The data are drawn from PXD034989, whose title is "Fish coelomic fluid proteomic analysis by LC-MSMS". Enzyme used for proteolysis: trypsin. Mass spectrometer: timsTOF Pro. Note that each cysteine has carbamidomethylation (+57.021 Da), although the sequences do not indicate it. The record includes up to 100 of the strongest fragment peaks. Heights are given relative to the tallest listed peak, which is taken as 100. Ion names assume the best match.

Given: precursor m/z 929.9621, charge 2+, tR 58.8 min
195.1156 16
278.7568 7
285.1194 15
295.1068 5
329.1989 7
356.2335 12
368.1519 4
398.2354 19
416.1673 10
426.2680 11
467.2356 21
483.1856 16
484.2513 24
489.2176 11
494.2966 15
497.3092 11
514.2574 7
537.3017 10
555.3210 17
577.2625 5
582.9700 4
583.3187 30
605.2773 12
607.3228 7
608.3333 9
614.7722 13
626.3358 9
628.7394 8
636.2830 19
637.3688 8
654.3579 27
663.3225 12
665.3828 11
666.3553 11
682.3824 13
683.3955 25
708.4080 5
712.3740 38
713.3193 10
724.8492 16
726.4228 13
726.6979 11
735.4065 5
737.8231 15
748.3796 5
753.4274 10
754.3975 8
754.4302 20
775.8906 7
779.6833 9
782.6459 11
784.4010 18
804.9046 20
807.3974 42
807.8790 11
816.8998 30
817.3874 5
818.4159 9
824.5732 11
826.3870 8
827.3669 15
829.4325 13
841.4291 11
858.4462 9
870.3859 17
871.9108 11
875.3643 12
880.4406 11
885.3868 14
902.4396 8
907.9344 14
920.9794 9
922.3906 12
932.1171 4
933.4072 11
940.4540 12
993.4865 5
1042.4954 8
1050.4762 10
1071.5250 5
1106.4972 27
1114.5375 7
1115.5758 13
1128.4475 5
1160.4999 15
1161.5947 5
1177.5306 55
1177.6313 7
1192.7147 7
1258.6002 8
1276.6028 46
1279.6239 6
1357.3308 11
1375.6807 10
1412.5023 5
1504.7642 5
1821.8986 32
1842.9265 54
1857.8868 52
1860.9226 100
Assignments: {"y4": 494.2966, "y7 +NYM": 902.4396, "y9 +GM(ox)": 1106.4972, "y10 +A": 1177.5306, "y11 +V": 1276.6028, "y12 +V": 1375.6807, "y15 2+ +QQQ": 880.4406, "b4": 484.2513, "b5 +V": 583.3187, "b6 +V": 682.3824, "b7 +A": 753.4274, "b10 +GM(ox)N": 1071.5250, "y5-H2O": 607.3228, "y9-CH4SO": 1042.4954, "y10-NH3": 1160.4999, "y11-H2O": 1258.6002, "y14-H2O 2+": 807.3974, "y14-NH3 2+": 807.8790, "y15-NH3 2+": 871.9108, "b7-H2O": 735.4065, "b9-NH3": 940.4540, "a5": 555.3210}
Assignment: VQQQVVAGM(ox)NYMFTVK
Confidence: 0.98
PTMs: oxidation on M9
Calculated mass: 1857.9117 Da
Precursor mass error: -1.1 ppm
Share of listed intensity explained: 26%
Bonds covered: 8 of 15
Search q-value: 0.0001
Measured neutral mass: 1857.910 Da
Order taken from the database: G8-M9, Y11-M12, F13-K16